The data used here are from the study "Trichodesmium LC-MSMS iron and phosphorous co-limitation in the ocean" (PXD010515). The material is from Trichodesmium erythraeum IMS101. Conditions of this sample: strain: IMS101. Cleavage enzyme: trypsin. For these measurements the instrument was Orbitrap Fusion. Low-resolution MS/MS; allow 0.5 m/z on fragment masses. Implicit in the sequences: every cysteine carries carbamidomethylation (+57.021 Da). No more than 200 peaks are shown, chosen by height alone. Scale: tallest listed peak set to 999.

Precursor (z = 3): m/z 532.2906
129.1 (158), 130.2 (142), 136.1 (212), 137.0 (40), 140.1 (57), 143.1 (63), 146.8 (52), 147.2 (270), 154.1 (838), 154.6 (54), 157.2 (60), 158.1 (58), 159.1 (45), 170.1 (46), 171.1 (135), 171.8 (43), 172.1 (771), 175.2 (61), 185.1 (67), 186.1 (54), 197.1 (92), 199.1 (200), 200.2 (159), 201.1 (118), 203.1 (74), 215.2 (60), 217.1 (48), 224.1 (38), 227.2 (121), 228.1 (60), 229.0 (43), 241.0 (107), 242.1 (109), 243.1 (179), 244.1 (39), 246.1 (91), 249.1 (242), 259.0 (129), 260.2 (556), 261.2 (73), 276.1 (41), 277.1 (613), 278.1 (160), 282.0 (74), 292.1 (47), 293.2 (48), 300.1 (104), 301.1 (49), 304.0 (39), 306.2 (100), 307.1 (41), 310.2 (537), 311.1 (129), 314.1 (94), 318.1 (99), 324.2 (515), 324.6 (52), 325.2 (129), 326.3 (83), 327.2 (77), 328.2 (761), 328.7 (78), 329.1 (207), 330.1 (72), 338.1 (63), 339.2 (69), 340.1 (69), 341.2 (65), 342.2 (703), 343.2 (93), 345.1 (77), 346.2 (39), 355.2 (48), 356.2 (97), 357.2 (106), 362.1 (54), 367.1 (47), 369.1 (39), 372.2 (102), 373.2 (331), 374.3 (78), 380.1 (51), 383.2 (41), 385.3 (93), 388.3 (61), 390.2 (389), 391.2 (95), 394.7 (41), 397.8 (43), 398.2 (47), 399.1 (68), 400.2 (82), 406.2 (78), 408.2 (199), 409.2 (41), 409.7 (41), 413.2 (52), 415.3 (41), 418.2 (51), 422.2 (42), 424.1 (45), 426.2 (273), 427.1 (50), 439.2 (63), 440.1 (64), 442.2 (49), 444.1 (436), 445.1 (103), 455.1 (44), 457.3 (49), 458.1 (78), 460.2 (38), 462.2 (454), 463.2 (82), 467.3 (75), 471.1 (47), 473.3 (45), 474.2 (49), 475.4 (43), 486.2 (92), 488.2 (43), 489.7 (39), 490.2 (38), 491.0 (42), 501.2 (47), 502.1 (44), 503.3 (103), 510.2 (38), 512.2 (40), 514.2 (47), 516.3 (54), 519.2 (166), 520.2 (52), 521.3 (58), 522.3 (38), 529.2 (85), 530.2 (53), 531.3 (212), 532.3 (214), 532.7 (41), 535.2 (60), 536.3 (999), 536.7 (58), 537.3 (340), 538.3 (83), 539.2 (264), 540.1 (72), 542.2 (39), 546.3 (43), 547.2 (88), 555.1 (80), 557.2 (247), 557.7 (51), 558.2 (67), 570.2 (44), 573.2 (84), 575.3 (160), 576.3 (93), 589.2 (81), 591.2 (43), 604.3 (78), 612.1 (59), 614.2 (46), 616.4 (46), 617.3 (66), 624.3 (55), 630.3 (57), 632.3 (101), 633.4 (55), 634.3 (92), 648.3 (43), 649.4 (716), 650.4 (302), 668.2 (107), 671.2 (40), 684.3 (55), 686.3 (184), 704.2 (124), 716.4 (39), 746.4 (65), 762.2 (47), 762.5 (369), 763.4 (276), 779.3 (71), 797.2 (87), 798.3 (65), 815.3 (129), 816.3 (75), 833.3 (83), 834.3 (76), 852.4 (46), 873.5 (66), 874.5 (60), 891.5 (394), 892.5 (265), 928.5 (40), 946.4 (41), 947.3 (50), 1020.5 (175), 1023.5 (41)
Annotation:
y1 +K: 147.2
y2 +L: 260.2
y3 +I: 373.2
y4 +Y: 536.3
y5 +I: 649.4
y6 +L: 762.5
y7 +E: 891.5
y8 +E: 1020.5
b3 +SGT: 246.1
b5 +TD: 462.2
b6 +I: 575.3
b8 +EE: 833.3
y1-H2O: 129.1
y2-H2O: 242.1
y2-NH3: 243.1
b5-H2O: 444.1
b6-H2O: 557.2
b7-H2O: 686.3
b8-H2O: 815.3
a6: 547.2
immonium Y: 136.1
y3 iso1: 374.3
b5-H2O iso1: 445.1
b5 iso1: 463.2
y5 iso1: 650.4
b8-H2O iso1: 816.3
y7 iso1: 892.5
Assignment: SGTTDIEELIYILK
Confidence: very strong
Mods: none
Chemical formula: C72H119N15O25
Precursor error: -0.1 ppm
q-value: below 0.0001